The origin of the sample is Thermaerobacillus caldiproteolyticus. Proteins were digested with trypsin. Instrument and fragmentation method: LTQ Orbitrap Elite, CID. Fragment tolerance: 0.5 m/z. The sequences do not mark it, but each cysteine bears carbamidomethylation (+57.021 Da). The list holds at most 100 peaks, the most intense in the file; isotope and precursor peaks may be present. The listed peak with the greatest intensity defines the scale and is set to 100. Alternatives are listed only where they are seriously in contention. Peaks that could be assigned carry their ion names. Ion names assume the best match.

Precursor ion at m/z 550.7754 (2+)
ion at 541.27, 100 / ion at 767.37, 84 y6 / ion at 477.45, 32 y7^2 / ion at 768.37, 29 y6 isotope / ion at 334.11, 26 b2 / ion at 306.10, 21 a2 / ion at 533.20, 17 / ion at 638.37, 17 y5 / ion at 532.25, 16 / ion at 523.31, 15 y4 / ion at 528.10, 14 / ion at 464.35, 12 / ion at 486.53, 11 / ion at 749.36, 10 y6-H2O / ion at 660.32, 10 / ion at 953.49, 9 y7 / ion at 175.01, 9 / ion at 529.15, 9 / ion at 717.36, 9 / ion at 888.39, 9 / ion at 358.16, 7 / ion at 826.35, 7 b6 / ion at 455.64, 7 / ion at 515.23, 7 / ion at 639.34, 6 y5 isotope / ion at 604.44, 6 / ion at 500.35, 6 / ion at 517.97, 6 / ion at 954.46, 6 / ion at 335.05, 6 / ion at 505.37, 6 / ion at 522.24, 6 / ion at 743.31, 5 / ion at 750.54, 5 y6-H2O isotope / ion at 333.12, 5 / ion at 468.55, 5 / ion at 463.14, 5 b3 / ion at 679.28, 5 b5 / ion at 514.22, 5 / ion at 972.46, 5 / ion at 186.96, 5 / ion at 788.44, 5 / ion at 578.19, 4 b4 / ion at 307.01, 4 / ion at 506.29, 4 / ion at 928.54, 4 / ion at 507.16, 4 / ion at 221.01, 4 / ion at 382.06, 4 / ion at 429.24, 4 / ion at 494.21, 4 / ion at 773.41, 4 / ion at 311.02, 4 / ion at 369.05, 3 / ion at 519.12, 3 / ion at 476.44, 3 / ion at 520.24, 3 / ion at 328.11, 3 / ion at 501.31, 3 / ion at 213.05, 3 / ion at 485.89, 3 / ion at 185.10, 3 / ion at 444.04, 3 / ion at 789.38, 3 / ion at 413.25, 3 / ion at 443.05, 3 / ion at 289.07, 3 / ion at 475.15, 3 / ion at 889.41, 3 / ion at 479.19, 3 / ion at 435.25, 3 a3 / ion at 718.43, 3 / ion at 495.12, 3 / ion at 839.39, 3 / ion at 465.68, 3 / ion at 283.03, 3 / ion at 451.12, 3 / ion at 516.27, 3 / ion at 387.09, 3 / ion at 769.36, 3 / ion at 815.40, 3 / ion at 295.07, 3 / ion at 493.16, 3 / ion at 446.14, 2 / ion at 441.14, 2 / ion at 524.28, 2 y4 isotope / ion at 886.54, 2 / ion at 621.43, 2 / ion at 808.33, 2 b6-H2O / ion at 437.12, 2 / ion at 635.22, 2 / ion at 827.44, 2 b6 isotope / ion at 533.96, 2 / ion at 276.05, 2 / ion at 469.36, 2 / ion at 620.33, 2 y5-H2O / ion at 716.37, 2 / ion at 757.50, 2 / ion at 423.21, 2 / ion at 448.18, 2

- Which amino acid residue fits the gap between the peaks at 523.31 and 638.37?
  The gap amounts to 115.06; the matching residue is aspartate (D) at residue mass 115.03.

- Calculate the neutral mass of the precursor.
  1099.536 Da, calculated as (m/z − 1.00728) × 2.

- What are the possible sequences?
  1. FWEDTFKK [99%]

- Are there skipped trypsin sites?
  1 altogether: after K7.

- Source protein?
  Putative tricarboxylic transport membrane protein (HNR31_002915, A0A7V9Z8W0), residues 282 to 289.

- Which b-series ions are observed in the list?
  b2, b3, b4, b5 and b6.